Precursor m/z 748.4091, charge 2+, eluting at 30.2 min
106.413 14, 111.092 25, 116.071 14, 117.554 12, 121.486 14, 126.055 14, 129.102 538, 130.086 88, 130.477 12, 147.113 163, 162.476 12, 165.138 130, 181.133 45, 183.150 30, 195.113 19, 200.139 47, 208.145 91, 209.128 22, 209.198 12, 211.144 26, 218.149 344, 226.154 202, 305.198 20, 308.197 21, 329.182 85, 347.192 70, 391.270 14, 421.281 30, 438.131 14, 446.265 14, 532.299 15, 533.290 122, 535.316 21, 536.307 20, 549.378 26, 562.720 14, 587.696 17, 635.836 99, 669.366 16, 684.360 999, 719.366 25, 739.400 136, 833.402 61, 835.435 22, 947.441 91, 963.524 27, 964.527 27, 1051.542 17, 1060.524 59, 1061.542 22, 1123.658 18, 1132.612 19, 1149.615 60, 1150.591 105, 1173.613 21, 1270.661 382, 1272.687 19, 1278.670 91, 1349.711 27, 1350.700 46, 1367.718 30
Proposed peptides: {"KPPLLNNADSVQ[Deamidated]AK": "99%"}
PTMs: deamidation on Q12 | Protein: Poly [ADP-ribose] polymerase 1 (PARP1, P09874) | Residues: 748-761 | Species: Homo sapiens | Observed mass: 1494.804 Da | Residues whose order the peaks leave open: A8-D9
Marked peaks:
- 129.102: y1-H2O+
- 130.086: y1-NH3+
- 147.113: y1+
- 183.150: internal PL-CO
- 195.113: internal PP
- 200.139: y2-H2O+
- 208.145: b2-H2O+
- 209.128: b2-NH3+
- 211.144: internal PL
- 218.149: y2+
- 226.154: b2+
- 305.198: b3-H2O+
- 308.197: internal PPL
- 329.182: y3-H2O+
- 347.192: y3+
- 421.281: internal PPLL
- 446.265: y4+
- 533.290: y5+
- 549.378: b5+
- 635.836: y12++
- 684.360: y13++
- 719.366: y7+
- 739.400: precursor-H2O++
- 833.402: y8+
- 947.441: y9+
- 963.524: b9+
- 964.527: b9+ iso1
- 1060.524: y10+
- 1132.612: b11-NH3+
- 1149.615: b11+
- 1173.613: y11+
- 1270.661: y12+
- 1278.670: b12+
- 1349.711: b13+
- 1350.700: y13-NH3+
- 1367.718: y13+

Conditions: The sample derives from Homo sapiens. Recorded for this sample: method: label-free. The digesting enzyme was trypsin. Fragment ions were generated by HCD.